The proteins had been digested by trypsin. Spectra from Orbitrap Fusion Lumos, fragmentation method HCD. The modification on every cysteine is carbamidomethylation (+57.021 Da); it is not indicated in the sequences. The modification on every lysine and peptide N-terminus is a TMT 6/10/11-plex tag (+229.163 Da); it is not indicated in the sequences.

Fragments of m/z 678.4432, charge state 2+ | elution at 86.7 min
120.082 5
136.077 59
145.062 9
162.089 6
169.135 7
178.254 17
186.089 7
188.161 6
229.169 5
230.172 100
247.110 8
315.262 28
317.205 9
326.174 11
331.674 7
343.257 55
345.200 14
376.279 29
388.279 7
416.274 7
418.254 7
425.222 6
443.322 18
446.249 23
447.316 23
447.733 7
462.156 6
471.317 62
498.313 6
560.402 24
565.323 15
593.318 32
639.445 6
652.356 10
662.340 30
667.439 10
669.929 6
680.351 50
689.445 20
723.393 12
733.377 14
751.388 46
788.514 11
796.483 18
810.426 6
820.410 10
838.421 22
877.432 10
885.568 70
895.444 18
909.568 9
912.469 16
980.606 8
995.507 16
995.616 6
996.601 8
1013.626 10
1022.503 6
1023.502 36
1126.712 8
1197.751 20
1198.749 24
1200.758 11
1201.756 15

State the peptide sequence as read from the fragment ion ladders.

The uncharged mass of the precursor at m/z 678.4432 (2+) is 1354.872 Da.

y series read C-terminus first; origin at water plus a proton (19.018):
y1 376.279: +357.261 = K(+229.16)
y2 447.316: +71.037 = A
y3 560.402: +113.086 = L/I
y4 689.445: +129.043 = E
y5 788.514: +99.069 = V
y6 885.568: +97.054 = P
y7 1013.626: +128.058 = Q
Step from the final y ion to the whole peptide (MH+): 342.25 = L/I with the terminal +229.16

In the b series, reading runs from the N-terminus and begins at a proton (1.007):
b1 343.257: +342.250 = L/I with the terminal +229.16
b2 471.317: +128.060 = Q
b4 667.439: +196.122 = a gap that could be P + V
b5 796.483: +129.044 = E
b6 909.568: +113.085 = L/I
b7 980.606: +71.038 = A
Last b ion to whole peptide (MH+, less water): 357.26 = K(+229.16)

With a calculated mass of 1354.859 Da, LQPVELAK is the matched peptide. These steps cannot tell L from I.

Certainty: 99%
Marked peaks: {"whole tag": 230.172, "a1": 315.262, "int(PVE)": 326.174, "b1": 343.257, "y1": 376.279, "a2": 443.322, "y2": 447.316, "b2": 471.317, "y7-H2O++": 498.313, "y3": 560.402, "a4": 639.445, "b4": 667.439, "precursor-NH3++": 669.929, "y4": 689.445, "y5": 788.514, "b5": 796.483, "y6": 885.568, "b6": 909.568, "b7": 980.606, "y7-H2O": 995.616, "y7-NH3": 996.601, "y7": 1013.626}